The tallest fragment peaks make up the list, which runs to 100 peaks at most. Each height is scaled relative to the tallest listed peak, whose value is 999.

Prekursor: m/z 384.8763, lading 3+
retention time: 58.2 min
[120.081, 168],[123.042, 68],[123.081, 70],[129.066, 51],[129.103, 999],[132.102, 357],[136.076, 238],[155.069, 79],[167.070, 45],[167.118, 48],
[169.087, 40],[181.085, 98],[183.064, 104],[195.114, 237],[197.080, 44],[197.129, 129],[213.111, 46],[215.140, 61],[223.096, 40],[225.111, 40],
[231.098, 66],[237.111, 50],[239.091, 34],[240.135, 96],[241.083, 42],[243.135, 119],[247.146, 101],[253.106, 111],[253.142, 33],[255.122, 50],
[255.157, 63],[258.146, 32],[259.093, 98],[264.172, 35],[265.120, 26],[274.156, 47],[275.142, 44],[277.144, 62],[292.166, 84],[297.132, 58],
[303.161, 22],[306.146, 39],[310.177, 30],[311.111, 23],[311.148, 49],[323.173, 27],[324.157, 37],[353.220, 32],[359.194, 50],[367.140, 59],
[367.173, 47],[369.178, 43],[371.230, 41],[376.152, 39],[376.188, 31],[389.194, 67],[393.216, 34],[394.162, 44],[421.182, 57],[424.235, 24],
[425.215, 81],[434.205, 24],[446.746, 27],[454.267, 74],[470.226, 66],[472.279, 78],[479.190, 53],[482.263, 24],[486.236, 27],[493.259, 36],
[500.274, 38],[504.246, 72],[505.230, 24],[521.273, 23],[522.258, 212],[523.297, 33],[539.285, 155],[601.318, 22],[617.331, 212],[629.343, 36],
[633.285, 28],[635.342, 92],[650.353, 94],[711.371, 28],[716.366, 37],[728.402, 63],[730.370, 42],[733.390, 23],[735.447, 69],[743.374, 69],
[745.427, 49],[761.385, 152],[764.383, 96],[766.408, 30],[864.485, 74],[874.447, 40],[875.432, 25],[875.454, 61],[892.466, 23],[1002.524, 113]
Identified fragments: 132.102 is y1+ +I | 292.166 is b2+ +KY | 393.216 is b3+ +T | 522.258 is b4+ +E | 650.353 is b5+ +K | 892.466 is b7+ +LE | 446.746 is b7++ | 243.135 is y2-H2O+ | 743.374 is y6-NH3+ | 274.156 is b2-H2O+ | 275.142 is b2-NH3+ | 376.188 is b3-NH3+ | 504.246 is b4-H2O+ | 505.230 is b4-NH3+ | 745.427 is b6-H2O+ | 875.454 is b7-NH3+ | 264.172 is a2+ | 864.485 is a7+ | 353.220 is internal EKL-H2O | 359.194 is internal TEK | 371.230 is internal EKL | 376.152 is internal YTE-H2O | 394.162 is internal YTE | 472.279 is internal TEKL | 500.274 is internal EKLE | 136.076 is imm. Y
Putative peptide: KYTEKLEEI [confident]
Modified residues: none
Molecular formula: C52H85N11O18
Calculated mass: 1151.6074 Da
Mass error: -0.3 ppm
Explained intensity: 27%
Cleavages seen: 6 of 8
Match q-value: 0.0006
Species: Homo sapiens
Observed mass: 1151.607 Da
Residues the ladder does not order: K1-Y2, L6-E7

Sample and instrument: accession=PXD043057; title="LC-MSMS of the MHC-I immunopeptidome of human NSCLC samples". Source organism: Homo sapiens. Which protease was used? None; the peptides were measured undigested. Instrument for these spectra: orbitrap.